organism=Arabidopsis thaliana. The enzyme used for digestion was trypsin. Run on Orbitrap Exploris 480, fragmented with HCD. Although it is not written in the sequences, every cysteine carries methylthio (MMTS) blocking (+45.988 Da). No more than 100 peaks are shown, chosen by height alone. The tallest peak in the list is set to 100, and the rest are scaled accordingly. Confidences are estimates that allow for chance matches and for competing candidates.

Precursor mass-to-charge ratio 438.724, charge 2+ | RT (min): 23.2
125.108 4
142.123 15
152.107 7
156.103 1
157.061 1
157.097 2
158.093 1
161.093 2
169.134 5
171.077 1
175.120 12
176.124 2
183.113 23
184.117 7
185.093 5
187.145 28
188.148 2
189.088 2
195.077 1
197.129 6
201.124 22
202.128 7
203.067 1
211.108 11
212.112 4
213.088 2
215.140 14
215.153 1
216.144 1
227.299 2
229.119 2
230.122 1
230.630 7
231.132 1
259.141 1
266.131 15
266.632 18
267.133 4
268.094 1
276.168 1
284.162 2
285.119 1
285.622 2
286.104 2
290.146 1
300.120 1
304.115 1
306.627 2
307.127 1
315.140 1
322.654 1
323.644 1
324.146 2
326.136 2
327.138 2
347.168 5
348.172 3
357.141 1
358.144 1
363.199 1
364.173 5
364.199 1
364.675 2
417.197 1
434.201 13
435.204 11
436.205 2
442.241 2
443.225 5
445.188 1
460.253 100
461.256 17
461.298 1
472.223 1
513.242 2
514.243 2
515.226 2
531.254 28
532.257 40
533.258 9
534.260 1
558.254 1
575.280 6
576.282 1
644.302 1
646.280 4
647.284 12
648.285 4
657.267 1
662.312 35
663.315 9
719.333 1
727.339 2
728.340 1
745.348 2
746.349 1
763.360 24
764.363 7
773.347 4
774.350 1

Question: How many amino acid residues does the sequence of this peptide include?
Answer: Its length is 8 residues.

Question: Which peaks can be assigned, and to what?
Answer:
y1 175.120
y2 276.168
y3 363.199
y4 460.253
y4++ 230.630
y5 575.280
y6 662.312
y7 763.360
b2 215.140
b4 417.197
y1-NH3 158.093
y2-NH3 259.141
y4-H2O 442.241
y4-NH3 443.225
y5-NH3 558.254
y6-H2O 644.302
y6-H2O++ 322.654
y7-H2O 745.348
b2-H2O 197.129
b3-H2O 284.162
a2 187.145
internal PS-CO 157.097
internal TS-CO 161.093
internal TS-H2O 171.077
internal PS 185.093
internal TS 189.088
internal SD 203.067
internal DP 213.088
internal TSD-H2O 286.104
internal SDP 300.120
internal TSD 304.115
y1 M+1 176.124
a2 M+1 188.148
b2 M+1 216.144
y4++ M+1 231.132
y3 M+1 364.199
y4 M+1 461.256
y5 M+1 576.282
y6 M+1 663.315
y7-H2O M+1 746.349
y7 M+1 764.363

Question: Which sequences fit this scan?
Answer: LTSDPSTR (0.99)

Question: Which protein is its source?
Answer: Hsp70-Hsp90 organizing protein 1 (HOP1, Q9LNB6), residues 140 to 147; it is shared, with other genes numbering 1.

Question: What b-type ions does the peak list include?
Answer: b2 and b4.